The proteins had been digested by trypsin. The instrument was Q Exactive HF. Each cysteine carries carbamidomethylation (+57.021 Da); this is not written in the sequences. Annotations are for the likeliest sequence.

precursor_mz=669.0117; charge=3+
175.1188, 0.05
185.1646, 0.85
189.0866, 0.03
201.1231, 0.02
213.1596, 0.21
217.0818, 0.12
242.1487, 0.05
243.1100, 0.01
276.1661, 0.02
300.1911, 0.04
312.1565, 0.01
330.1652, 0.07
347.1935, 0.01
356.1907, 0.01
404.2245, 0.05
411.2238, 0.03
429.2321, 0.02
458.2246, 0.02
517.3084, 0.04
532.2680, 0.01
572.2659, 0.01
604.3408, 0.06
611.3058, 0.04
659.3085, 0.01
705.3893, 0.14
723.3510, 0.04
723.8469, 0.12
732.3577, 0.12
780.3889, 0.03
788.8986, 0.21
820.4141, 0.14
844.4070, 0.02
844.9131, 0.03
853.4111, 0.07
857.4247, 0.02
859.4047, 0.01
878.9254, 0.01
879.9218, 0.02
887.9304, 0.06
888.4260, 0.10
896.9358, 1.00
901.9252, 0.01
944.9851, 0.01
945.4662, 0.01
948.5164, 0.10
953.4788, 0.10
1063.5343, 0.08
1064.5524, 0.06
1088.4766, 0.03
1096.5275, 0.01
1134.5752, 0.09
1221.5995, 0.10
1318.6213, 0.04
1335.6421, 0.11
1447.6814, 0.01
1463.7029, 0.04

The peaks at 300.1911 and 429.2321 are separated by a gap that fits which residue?
Gap 129.0410: glutamate (E), residue mass 129.0426.

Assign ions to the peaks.
175.1188 -> y1, 185.1646 -> a2, 189.0866 -> int. TS, 201.1231 -> int. IS, 213.1596 -> b2, 217.0818 -> int. SE, 242.1487 -> int. LQ, 243.1100 -> int. QN, 276.1661 -> y2, 300.1911 -> b3, 312.1565 -> int. ISE-H2O, 330.1652 -> int. ISE, 356.1907 -> int. LQN, 404.2245 -> y3, 411.2238 -> b4-H2O, 429.2321 -> b4, 458.2246 -> int. SELQ, 517.3084 -> y4, 532.2680 -> y9^2, 604.3408 -> y5, 611.3058 -> y11^2, 705.3893 -> y6, 723.3510 -> y13-H2O^2, 723.8469 -> y13-NH3^2, 732.3577 -> y13^2, 780.3889 -> y14-NH3^2, 788.8986 -> y14^2, 820.4141 -> y7, 844.4070 -> y15-H2O^2, 844.9131 -> y15-NH3^2, 887.9304 -> y16-H2O^2, 888.4260 -> y16-NH3^2, 896.9358 -> y16^2, 948.5164 -> y8, 953.4788 -> y17^2, 1063.5343 -> y9, 1134.5752 -> y10, 1221.5995 -> y11, 1318.6213 -> y12-NH3, 1335.6421 -> y12, 1463.7029 -> y13

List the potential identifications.
VISELQNSADKDTSLQTR
Confidence in the match: confident